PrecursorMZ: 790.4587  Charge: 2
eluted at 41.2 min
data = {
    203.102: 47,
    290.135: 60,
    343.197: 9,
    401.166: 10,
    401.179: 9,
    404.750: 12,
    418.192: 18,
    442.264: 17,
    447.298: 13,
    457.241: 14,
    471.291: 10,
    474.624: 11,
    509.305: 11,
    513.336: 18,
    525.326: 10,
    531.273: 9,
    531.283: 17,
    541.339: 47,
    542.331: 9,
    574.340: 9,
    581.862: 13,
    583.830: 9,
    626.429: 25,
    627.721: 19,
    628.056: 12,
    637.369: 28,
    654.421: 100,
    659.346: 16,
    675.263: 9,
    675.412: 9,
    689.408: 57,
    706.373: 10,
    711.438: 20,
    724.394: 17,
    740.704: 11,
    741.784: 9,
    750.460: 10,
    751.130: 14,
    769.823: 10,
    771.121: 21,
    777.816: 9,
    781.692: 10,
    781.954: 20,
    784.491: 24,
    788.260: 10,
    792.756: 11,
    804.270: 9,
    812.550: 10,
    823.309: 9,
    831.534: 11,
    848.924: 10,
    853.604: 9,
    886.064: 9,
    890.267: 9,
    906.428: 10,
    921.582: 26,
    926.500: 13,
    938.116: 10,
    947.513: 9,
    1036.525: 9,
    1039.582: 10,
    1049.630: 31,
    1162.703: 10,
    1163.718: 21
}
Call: KVDVVLGPIQLQSPS (confidence 99%)
Elemental formula: C71H122N18O22; Precursor mass error: +3.0 ppm; Share of listed intensity explained: 56%; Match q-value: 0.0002; From protein: Scavenger receptor cysteine-rich domain-containing protein DMBT1 (Dmbt1, Q60997); Residues: 2010-2024; Taxon: Mus musculus
What each peak is: 654.421 b6, 290.135 y3, 689.408 b13++, 541.339 b5, 203.102 y2, 1049.630 b10, 637.369 b12-NH3++, 921.582 b9, 711.438 b7, 781.954 precursor-NH3++, 418.192 y4, 513.336 a5, 442.264 b4, 659.346 y6, 457.241 internal QLQS, 926.500 y9, 581.862 b11++, 404.750 b8++, 1162.703 b11, 401.166 y4-NH3, 525.326 b10++, 1039.582 y10, 531.273 y5, 343.197 b3

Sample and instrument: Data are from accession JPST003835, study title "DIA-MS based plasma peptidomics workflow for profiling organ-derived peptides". The sample is from Mus musculus. Conditions of this sample: material: pancreas; extract: endogenous peptide extract. Sample preparation did not include digestion with a protease. Source instrument: timsTOF HT.